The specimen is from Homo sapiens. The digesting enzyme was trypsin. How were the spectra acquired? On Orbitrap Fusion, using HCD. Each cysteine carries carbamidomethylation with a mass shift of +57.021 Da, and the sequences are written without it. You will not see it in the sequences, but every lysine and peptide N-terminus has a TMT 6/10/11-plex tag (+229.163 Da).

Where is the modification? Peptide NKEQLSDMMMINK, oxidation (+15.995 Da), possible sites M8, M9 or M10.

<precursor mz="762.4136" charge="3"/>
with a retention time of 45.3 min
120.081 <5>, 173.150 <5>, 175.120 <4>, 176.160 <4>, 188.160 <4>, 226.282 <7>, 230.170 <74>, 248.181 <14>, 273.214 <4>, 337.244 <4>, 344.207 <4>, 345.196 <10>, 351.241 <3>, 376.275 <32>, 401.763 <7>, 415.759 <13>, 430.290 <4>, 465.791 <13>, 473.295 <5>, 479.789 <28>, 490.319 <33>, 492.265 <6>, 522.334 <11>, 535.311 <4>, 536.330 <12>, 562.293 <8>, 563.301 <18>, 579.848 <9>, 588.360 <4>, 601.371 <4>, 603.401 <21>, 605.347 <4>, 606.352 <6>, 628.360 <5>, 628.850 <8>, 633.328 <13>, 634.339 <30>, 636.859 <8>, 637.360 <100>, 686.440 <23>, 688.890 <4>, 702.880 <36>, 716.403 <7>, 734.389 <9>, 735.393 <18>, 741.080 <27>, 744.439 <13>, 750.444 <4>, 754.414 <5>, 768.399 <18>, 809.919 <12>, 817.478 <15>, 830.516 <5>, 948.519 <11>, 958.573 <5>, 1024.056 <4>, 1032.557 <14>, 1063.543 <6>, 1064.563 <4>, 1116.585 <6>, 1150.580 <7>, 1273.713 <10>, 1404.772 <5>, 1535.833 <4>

Supporting ion data: y4 at 750.444 and b9++ at 768.399. Fit: M10, not M9. b8++ at 702.880, b9++ at 768.399 and b8 at 1404.772: consistent with M10, not with M8. The modification sits at M10, so the peptide is NKEQLSDMMM[Oxidation]INK.

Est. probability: 98%
Peak annotations:
376.275 y1
490.319 y2
603.401 y3
750.444 y4
344.207 b1
351.241 b2++
830.516 b3
415.759 b3++
958.573 b4
479.789 b4++
536.330 b5++
579.848 b6++
1273.713 b7
637.360 b7++
1404.772 b8
702.880 b8++
768.399 b9++
473.295 y2-NH3
686.440 y4-CH4SO
817.478 y5-CH4SO
948.519 y6-CH4SO
1063.543 y7-CH4SO
1150.580 y8-CH4SO
628.360 b7-H2O++
628.850 b7-NH3++
741.080 prec-CH4SO+++
230.170 whole tag